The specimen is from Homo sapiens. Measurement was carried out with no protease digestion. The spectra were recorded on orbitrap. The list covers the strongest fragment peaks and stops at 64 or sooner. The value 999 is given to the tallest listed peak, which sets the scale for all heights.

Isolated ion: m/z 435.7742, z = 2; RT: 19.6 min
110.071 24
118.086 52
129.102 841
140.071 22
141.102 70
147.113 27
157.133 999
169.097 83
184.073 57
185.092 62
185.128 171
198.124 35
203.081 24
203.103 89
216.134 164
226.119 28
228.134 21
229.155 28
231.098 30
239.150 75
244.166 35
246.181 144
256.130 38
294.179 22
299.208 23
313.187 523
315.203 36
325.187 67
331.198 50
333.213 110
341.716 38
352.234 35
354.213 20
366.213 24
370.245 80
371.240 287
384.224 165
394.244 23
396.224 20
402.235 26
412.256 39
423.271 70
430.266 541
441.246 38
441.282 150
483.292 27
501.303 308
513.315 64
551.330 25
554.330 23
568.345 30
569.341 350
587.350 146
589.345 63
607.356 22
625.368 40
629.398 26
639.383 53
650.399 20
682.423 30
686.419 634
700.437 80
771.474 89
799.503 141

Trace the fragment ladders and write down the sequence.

The precursor ion (m/z 435.7742, charge 2+) has a neutral mass of 869.534 Da.

Beginning at water plus a proton (19.018), read the y ions from the C-terminus:
y1 118.086: +99.068 = V
y2 246.181: +128.095 = K
y3 333.213: +87.032 = S
y4 430.266: +97.053 = P
y5 501.303: +71.037 = A
y6 629.398: +128.095 = K
y7 686.419: +57.021 = G
y8 799.503: +113.084 = L/I
Gap between the last y ion and the whole peptide (MH+): 71.04 = A

b ladder (N-terminus first), start = proton (1.007):
b2 185.128: +184.121 = a mass that would fit A + L/I
b4 370.245: +185.117 = a mass that would fit G + K
b5 441.282: +71.037 = A
b7 625.368: +184.086 = a mass that would fit P + S
From the last b ion up to MH+ less water: 227.16 = a mass that would fit K + V

The matched peptide is ALGKAPSKV, calculated mass 869.533 Da. The masses do not tell L from I, so that choice is not read from the ladders.

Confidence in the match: 99%
Marked peaks:
157.133  a2
686.419  y7
430.266  y4
313.187  b7²⁺
501.303  y5
185.128  b2
384.224  int(KAPS)
216.134  int(SK)
441.282  b5
246.181  y2
799.503  y8
333.213  y3
169.097  int(AP)
370.245  b4
141.102  int(AP-CO)
423.271  b5-H2O
185.092  int(PS)
118.086  y1
625.368  b7
412.256  y4-H2O
256.130  int(APS)
315.203  y6²⁺
198.124  int(SK-H2O)
352.234  b4-H2O
229.155  y2-NH3
483.292  y5-H2O
629.398  y6
299.208  int(LGK)
607.356  b7-H2O
354.213  int(GKAP)